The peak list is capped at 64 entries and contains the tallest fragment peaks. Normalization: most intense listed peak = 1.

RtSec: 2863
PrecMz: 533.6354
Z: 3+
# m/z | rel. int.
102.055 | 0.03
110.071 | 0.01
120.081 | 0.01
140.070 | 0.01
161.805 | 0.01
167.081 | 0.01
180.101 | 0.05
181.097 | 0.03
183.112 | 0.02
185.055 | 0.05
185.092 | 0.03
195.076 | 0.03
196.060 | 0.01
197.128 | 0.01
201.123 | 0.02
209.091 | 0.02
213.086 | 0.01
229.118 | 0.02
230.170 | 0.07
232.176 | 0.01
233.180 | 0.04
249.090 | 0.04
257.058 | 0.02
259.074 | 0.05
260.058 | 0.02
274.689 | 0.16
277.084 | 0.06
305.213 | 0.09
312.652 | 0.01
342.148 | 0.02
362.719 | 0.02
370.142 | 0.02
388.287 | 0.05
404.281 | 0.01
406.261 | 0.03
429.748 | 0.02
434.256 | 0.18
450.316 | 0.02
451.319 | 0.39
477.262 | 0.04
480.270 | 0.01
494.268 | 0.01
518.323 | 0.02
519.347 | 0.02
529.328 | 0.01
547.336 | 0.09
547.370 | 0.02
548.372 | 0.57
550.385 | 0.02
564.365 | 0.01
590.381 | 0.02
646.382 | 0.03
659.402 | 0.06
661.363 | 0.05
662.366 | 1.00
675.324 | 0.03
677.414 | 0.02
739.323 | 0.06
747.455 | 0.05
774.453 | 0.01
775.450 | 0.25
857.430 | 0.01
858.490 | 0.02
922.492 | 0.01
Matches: {"(tmtpro)-ELDIM(ox)EPK(tmtpro)": "very high, 99%"}
PTMs: a TMTpro tag on the N-terminus, oxidation on M5 and a TMTpro tag on K8
Molecular formula: C58[13C]14H121N11[15N]4O22S
Intensity explained: 76%
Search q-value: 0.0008
Source protein: 26S proteasome non-ATPase regulatory subunit 2 (PSMD2, Q13200)
Position in protein: 336-343
Ion assignments: 451.319 y1 | 548.372 y2 | 274.689 y2²⁺ | 677.414 y3 | 434.256 b1 | 547.336 b2 | 662.366 b3 | 775.450 b4 | 922.492 b5 | 659.402 y3-H2O | 529.328 b2-H2O | 858.490 b5-CH4SO | 406.261 a1 | 519.347 a2 | 747.455 a4 | 201.123 int. LD-CO | 229.118 int. LD | 249.090 int. M(ox)E-CO | 259.074 int. M(ox)E-H2O | 277.084 int. M(ox)E | 102.055 Imm-E | 305.213 tag ion

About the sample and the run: Species: Homo sapiens. Recorded for this sample: strain: PC3; fraction: 7. Digestion protease: trypsin. Fragmentation by HCD; spectra measured on Q Exactive.